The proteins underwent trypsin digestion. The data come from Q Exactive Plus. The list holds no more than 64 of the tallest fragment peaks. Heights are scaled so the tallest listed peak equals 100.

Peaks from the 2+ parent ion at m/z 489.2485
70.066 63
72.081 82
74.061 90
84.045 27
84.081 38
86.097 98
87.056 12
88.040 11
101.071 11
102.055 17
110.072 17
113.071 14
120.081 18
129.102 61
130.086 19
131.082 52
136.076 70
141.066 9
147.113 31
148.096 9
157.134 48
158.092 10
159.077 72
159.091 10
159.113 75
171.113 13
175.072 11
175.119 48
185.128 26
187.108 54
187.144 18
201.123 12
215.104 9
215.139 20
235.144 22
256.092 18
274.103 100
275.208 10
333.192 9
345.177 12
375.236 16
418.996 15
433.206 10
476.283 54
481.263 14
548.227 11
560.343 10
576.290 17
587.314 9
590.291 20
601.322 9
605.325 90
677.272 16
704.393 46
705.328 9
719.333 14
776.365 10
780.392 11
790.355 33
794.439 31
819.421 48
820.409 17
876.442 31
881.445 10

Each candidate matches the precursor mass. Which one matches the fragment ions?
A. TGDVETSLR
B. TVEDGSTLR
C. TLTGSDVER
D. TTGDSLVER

A fits best. Matched fragment ions of the b and y series: 9 for A, 4 for B, 3 for C and 2 for D.

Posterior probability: 99%
Fragment annotation: 274.10 = b3, 86.10 = L/I immonium, 605.33 = y5, 74.06 = a1, 72.08 = V immonium, 159.08 = b2, 476.28 = y4, 131.08 = a2, 819.42 = y7, 175.12 = y1, 704.39 = y6, 876.44 = y8, 84.05 = E-H2O immonium, 256.09 = b3-H2O, 102.06 = E immonium, 375.24 = y3, 201.12 = SL internal, 88.04 = D immonium, 158.09 = y1-NH3, 215.10 = DV internal, 141.07 = b2-H2O, 587.31 = y5-H2O
Apparently also in the isolation window: SVLEDEER, 2+, precursor 488.73. Ions: 187.11 = b2, 433.21 = y3, 548.23 = y4, 677.27 = y5, 790.36 = y6